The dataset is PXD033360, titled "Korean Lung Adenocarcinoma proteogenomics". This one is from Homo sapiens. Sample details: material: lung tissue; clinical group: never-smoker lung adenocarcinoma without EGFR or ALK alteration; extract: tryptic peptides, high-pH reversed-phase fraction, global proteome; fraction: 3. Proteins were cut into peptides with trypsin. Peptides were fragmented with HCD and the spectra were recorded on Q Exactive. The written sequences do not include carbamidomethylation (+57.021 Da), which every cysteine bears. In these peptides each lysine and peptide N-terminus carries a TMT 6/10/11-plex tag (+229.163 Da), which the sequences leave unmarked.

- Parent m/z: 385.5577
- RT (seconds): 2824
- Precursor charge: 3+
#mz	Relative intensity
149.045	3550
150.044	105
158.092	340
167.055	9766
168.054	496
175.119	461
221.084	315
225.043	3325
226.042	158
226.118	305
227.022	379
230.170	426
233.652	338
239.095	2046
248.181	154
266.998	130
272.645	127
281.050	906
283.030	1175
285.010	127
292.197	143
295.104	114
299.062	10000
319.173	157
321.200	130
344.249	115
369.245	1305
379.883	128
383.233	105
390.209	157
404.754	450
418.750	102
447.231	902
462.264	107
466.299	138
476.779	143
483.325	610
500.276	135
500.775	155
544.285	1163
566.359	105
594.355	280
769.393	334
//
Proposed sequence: RPQPGASGR (fairly confident, 90%)
Modifications: only the fixed ones; Calculated mass: 1153.6519 Da; Explained intensity: 14%; Cleavages seen: 8 of 8; Precursor neutral mass: 1153.651 Da
Identified fragments: 544.29 (y6); 447.23 (y5); 483.33 (b2); 175.12 (y1); 230.17 (whole tag); 158.09 (y1-17); 233.65 (b2-17^2); 769.39 (y8); 594.36 (b3-17); 390.21 (y4); 319.17 (y3); 466.30 (b2-17); 379.88 (precursor-17^3); 272.65 (y6^2); 462.26 (b7^2); 383.23 (b5^2); 418.75 (b6^2)